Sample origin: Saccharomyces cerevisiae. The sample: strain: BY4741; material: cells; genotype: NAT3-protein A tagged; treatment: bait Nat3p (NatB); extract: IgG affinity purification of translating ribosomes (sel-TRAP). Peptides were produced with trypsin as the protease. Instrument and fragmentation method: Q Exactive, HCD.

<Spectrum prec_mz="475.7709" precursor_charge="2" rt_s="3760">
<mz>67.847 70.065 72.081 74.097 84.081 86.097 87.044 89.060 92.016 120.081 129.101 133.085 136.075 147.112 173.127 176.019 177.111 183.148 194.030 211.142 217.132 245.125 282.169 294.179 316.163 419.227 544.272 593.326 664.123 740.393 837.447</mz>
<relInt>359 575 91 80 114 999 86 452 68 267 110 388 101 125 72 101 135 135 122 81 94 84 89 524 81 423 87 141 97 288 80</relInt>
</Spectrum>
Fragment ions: 147.112 is y1+ +K | 294.179 is y2+ +F | 593.326 is y5+ +ALD | 740.393 is y6+ +F | 837.447 is y7+ +P | 419.227 is y7++ | 211.142 is b2+ +LP | 129.101 is y1-H2O+ | 183.148 is a2+ | 217.132 is int(PF-CO) | 245.125 is int(PF) | 316.163 is int(PFA) | 544.272 is int(PFALD) | 70.065 is P immonium | 84.081 is K-NH3 immonium | 86.097 is L/I immonium | 120.081 is F immonium
Candidates, best first: {"LPFALDFK": "99%"}
Chemical formula: C48H71N9O11
Error: -0.1 ppm
Precursor neutral mass: 949.527 Da